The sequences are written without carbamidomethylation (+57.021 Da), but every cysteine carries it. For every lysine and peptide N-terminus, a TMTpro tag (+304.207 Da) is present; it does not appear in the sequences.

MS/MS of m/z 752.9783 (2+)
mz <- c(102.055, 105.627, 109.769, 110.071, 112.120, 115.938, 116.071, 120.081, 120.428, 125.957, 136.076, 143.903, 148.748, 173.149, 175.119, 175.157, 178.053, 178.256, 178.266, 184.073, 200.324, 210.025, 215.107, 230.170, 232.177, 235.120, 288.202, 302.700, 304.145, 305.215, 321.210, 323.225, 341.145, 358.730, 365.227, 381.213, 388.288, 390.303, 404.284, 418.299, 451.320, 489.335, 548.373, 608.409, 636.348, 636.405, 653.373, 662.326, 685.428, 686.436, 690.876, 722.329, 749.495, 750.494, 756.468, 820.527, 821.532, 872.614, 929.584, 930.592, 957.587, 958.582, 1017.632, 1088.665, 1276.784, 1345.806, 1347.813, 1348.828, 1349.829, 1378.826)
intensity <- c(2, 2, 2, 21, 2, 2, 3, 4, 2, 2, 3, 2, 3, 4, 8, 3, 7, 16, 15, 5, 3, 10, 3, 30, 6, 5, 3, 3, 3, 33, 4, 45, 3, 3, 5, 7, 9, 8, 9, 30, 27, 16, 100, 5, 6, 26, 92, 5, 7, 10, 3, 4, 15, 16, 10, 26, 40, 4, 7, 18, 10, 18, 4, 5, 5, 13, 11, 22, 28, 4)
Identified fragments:
- y1, 451.320
- y2, 548.373
- y3, 685.428
- y4, 756.468
- b1, 418.299
- b2, 489.335
- b3, 636.405
- b4, 749.495
- b5, 820.527
- b6, 957.587
- a1, 390.303
- a3, 608.409
- a6, 929.584
- imm(H), 110.071
- imm(F), 120.081
- whole tag, 305.215
Sequence: LAFIAHPK - 99%
Chemical formula: C60[13C]14H119N13[15N]4O15
Calculated monoisotopic mass: 1503.9423 Da
Error: -0.1 ppm
Matched intensity: 39%
Cleavages seen: 7 of 7
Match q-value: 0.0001

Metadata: Material from Mus musculus was analysed. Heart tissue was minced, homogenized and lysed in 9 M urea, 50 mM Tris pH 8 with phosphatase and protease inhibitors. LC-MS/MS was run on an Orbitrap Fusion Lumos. Conditions of this sample: material: heart. Proteins were digested with trypsin. Acquisition: HCD on Orbitrap Fusion Lumos.